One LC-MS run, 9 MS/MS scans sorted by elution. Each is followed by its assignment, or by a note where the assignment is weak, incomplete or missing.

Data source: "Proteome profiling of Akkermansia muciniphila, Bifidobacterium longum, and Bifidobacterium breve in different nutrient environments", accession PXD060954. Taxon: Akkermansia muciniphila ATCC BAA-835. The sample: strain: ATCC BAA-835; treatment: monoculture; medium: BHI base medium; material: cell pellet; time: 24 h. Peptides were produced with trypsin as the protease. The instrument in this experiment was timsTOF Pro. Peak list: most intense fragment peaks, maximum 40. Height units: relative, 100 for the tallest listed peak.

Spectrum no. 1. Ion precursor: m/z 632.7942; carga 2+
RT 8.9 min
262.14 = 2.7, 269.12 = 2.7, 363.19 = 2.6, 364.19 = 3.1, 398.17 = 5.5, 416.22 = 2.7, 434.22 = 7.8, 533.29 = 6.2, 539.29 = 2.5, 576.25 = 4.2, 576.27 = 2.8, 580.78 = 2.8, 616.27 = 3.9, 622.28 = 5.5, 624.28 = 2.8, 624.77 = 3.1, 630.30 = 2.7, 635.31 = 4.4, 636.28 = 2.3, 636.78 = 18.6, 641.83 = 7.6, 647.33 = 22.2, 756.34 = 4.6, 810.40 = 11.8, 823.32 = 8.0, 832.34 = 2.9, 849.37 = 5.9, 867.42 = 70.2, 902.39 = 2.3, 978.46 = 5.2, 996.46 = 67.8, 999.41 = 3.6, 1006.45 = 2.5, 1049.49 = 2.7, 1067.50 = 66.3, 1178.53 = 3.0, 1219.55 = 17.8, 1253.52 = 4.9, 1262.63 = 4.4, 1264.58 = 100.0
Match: NT(-h2o)AEGYNVATDK
Assignment confidence: 90%
What each peak is: 262.14 is y2; 269.12 is b3; 363.19 is y3; 398.17 is b4; 434.22 is y4; 533.29 is y5; 624.28 is precursor-NH3(2+); 624.77 is precursor-NH3(2+) M+1; 647.33 is y6; 810.40 is y7; 867.42 is y8; 902.39 is b9; 978.46 is y9-H2O; 996.46 is y9; 1049.49 is y10-H2O; 1067.50 is y10; 1264.58 is precursor

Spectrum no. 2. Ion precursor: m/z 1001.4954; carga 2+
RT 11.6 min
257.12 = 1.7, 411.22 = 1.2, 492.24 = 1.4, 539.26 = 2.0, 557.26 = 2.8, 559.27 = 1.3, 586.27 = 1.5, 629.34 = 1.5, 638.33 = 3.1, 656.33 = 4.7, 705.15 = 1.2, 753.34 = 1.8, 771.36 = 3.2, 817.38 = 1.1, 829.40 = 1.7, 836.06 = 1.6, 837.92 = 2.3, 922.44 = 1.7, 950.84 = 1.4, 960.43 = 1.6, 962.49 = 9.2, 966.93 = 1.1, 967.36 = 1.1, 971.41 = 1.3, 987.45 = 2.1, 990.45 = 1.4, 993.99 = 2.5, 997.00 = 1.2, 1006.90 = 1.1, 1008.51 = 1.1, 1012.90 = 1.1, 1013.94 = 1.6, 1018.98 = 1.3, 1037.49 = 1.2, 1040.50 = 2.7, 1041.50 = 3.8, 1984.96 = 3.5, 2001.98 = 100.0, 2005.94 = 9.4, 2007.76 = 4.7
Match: GQAAQTVDPATPPTGQAYTK
Assignment confidence: 90%
What each peak is: 257.12 is b3; 411.22 is y3; 539.26 is b6-H2O; 557.26 is b6; 638.33 is b7-H2O; 656.33 is b7; 753.34 is b8-H2O; 771.36 is b8; 829.40 is y16-NH3(2+); 837.92 is y16(2+); 962.49 is y9; 1040.50 is b11; 2001.98 is precursor

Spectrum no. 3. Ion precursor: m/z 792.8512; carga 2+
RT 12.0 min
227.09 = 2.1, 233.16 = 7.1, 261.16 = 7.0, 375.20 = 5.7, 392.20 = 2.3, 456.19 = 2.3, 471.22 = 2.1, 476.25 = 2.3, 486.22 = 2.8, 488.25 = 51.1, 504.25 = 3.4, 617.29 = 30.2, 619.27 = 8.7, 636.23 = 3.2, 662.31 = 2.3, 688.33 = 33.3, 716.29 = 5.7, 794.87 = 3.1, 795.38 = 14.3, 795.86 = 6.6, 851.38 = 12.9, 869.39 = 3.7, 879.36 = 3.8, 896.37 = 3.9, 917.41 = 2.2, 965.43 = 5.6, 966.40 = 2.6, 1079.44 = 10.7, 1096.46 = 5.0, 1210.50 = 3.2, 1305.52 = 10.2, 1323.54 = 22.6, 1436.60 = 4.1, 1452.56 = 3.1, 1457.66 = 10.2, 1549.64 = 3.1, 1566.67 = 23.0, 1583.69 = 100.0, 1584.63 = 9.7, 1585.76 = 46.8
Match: FINEDNYAEPSER isolated at M+1
Assignment confidence: 99%
What each peak is: 233.16 is a2; 261.16 is b2; 375.20 is b3; 471.22 is y4-NH3; 476.25 is a4; 488.25 is y4; 504.25 is b4; 617.29 is y5; 619.27 is b5; 688.33 is y6; 716.29 is b6-NH3; 851.38 is y7; 879.36 is b7-NH3; 896.37 is b7; 965.43 is y8; 1079.44 is b9-NH3; 1096.46 is b9; 1305.52 is y11-H2O; 1323.54 is y11; 1436.60 is y12; 1583.69 is precursor

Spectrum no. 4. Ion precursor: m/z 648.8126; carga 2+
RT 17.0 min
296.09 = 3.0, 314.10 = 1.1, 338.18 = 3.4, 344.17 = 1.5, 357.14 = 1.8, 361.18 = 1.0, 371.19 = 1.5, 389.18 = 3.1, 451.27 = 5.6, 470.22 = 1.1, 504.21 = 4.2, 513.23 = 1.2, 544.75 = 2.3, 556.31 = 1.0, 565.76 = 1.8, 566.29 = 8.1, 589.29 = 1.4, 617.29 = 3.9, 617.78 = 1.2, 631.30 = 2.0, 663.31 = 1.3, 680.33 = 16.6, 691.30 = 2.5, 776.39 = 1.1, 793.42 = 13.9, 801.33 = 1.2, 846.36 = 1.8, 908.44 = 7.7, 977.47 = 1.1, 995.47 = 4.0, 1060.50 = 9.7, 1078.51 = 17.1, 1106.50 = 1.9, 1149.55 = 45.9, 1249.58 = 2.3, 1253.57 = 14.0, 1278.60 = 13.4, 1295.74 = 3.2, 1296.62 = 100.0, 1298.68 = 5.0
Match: FAT(-h2o)SDLNDLYR
Assignment confidence: 75%
Close rivals: FATS(-h2o)DLNDLYR, probability 15%
What each peak is, taking the likeliest candidate: 338.18 is y2; 357.14 is AT(-h2o)SD internal; 361.18 is a4; 389.18 is b4; 451.27 is y3; 504.21 is b5; 566.29 is y4; 589.29 is a6; 617.29 is b6; 663.31 is y5-NH3; 680.33 is y5; 776.39 is y6-NH3; 793.42 is y6; 846.36 is b8; 908.44 is y7; 977.47 is y8-H2O; 995.47 is y8; 1060.50 is y9-H2O; 1078.51 is y9; 1149.55 is y10; 1296.62 is precursor

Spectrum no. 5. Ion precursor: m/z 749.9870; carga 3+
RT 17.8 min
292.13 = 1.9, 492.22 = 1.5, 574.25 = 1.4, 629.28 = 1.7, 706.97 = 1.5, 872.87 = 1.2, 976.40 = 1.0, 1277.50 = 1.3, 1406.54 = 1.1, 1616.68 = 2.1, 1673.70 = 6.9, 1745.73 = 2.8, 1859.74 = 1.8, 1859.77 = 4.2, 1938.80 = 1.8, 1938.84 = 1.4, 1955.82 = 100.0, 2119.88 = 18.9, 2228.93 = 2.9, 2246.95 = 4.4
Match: GAYPNAGPIEWDSEMHGMER isolated at M+1
Assignment confidence: 75%
Close rivals: GAYPN(deam)AGPIEWDSEMHGMER, probability 10%
What each peak is, taking the likeliest candidate: 292.13 is b3; 492.22 is y4; 574.25 is b6; 629.28 is y5; 706.97 is y18(3+); 872.87 is y15(2+); 976.40 is y8; 1277.50 is y10; 1406.54 is y11; 1616.68 is y13; 1673.70 is y14; 1938.80 is y17-NH3; 1955.82 is y17; 2246.95 is precursor

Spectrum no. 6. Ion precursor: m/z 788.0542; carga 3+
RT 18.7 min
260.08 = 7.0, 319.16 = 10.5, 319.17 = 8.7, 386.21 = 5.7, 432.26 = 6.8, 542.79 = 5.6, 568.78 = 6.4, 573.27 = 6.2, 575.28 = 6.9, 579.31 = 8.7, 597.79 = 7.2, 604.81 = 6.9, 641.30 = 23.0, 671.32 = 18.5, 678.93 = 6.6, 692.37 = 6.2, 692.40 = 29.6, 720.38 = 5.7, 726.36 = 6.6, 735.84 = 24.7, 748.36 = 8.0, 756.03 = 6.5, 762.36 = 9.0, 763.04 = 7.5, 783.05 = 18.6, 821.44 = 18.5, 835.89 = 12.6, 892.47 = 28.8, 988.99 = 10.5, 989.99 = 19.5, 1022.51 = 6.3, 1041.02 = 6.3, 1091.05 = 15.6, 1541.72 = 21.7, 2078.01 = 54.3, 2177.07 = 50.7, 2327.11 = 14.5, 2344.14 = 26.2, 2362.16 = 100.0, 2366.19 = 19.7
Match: GQVTPVHVYTSGDEAELFLN(deam)GK
Assignment confidence: 85%
Close rivals: none of these, probability 15%
What each peak is: 319.16 is y3; 386.21 is b4; 568.78 is y10(2+); 579.31 is y5; 604.81 is b12-H2O(2+); 671.32 is b13(2+); 692.40 is y6; 726.36 is y20(3+); 735.84 is b14(2+); 762.36 is b15-H2O(2+); 821.44 is y7; 835.89 is b16(2+); 892.47 is y8; 988.99 is y18(2+); 1022.51 is b19(2+); 1541.72 is b15; 2078.01 is y19; 2177.07 is y20; 2362.16 is precursor

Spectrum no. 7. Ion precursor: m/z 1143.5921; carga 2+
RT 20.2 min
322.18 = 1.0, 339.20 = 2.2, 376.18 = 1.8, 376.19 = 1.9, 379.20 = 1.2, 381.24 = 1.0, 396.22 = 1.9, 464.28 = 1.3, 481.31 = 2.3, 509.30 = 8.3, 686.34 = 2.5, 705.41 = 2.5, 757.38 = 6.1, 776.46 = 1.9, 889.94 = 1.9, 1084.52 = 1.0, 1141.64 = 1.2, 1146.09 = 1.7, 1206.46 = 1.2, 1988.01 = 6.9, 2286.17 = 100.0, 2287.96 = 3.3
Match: LGQPIPVAIQADYYAGGPVN(deam)GGK
Assignment confidence: 80%
Close rivals: none of these, probability 20%
What each peak is: 376.18 is y4; 396.22 is b4; 481.31 is a5; 509.30 is b5; 686.34 is y8; 757.38 is y9; 776.46 is b8; 1988.01 is y20; 2286.17 is precursor

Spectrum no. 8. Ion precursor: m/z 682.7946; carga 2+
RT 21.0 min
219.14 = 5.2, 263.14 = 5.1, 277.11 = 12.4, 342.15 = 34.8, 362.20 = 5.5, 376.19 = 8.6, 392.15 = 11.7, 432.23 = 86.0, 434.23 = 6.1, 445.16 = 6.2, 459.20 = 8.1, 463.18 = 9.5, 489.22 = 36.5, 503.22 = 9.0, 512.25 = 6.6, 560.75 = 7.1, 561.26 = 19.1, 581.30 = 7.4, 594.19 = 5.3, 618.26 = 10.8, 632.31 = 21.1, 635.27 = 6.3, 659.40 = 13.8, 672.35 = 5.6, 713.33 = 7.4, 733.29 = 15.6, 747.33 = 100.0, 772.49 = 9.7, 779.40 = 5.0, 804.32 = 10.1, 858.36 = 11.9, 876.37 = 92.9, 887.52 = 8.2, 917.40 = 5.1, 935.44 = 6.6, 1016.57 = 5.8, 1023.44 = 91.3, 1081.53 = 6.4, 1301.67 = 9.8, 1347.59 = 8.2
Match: C(pyrocam)VVFEDAEPGMK
Assignment confidence: 70%
Close rivals: none of these, probability 30%
What each peak is: 342.15 is b3; 376.19 is VFE internal; 432.23 is y4; 445.16 is EDAE internal; 463.18 is FEDA internal; 489.22 is b4; 503.22 is y9-H2O(2+); 561.26 is y5; 618.26 is b5; 632.31 is y6; 733.29 is b6; 747.33 is y7; 804.32 is b7; 858.36 is y8-H2O; 876.37 is y8; 1023.44 is y9

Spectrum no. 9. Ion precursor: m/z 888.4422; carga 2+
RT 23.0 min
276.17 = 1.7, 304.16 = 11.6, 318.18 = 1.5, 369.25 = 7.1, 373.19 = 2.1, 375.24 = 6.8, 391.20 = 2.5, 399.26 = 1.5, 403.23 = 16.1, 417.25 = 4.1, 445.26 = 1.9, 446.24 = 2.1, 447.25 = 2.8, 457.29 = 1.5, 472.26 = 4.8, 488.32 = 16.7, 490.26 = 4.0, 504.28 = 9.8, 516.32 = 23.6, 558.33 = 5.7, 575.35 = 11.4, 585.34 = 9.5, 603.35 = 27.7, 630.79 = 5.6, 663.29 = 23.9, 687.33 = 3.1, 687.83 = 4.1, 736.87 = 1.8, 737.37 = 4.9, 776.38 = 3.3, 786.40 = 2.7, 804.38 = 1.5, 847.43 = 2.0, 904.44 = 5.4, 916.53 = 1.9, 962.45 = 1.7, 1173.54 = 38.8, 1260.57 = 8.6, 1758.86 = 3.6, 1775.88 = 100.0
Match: FGVVLSPDGGALPEMMR
Assignment confidence: 99%
What each peak is: 276.17 is a3; 304.16 is b3; 369.25 is GVVL internal; 399.26 is VVLS internal; 403.23 is b4; 488.32 is a5; 516.32 is b5; 575.35 is a6; 585.34 is b6-H2O; 603.35 is b6; 630.79 is y12(2+); 663.29 is y5; 687.33 is y13(2+); 687.83 is y13(2+) M+1; 736.87 is y14(2+); 776.38 is y6; 786.40 is y15(2+); 904.44 is y8; 1173.54 is y11; 1260.57 is y12; 1775.88 is precursor